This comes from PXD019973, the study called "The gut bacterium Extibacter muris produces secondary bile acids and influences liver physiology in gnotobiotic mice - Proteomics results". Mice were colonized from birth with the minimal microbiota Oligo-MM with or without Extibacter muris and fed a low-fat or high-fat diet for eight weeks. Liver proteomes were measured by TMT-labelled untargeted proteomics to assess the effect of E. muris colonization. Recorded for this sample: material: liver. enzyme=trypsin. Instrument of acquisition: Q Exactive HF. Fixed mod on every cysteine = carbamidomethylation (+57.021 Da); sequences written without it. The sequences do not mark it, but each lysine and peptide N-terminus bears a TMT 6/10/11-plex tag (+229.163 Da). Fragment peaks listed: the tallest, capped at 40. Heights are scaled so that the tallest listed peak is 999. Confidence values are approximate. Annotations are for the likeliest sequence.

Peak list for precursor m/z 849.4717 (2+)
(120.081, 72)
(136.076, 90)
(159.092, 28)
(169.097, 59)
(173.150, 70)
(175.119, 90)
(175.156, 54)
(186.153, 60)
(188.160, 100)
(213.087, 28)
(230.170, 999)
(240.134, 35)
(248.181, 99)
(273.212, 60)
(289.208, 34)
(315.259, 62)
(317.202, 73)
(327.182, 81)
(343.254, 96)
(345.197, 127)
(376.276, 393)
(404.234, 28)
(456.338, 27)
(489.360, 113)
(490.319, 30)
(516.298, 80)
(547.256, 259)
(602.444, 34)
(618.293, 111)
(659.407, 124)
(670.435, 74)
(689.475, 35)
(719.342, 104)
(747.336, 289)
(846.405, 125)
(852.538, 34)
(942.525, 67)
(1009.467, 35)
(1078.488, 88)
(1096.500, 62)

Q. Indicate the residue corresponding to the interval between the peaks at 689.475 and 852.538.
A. That is a gap of 163.063, so it matches tyrosine (Y) (residue mass 163.063).

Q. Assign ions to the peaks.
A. 376.276 = y1 +K, 489.360 = y2 +I, 602.444 = y3 +I, 689.475 = y4 +S, 852.538 = y5 +Y, 345.197 = b1 +D, 547.256 = b3 +SD, 618.293 = b4 +A, 747.336 = b5 +E, 846.405 = b6 +V, 1009.467 = b7 +Y, 1096.500 = b8 +S, 1078.488 = b8-H2O, 317.202 = a1, 404.234 = a2, 719.342 = a5, 136.076 = imm. Y, 230.170 = intact tag

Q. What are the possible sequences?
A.
* DSDAEVYSIIK	99%

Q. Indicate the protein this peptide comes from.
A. Serine hydroxymethyltransferase, cytosolic (Shmt1, P50431), residues 22 to 32.

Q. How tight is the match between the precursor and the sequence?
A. The calculated m/z equals 849.4717; accordingly, the error equals 0.0 ppm.

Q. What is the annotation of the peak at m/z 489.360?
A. m/z 489.360 is identified as y2, representing the last 2 residues (IK), charge 1+.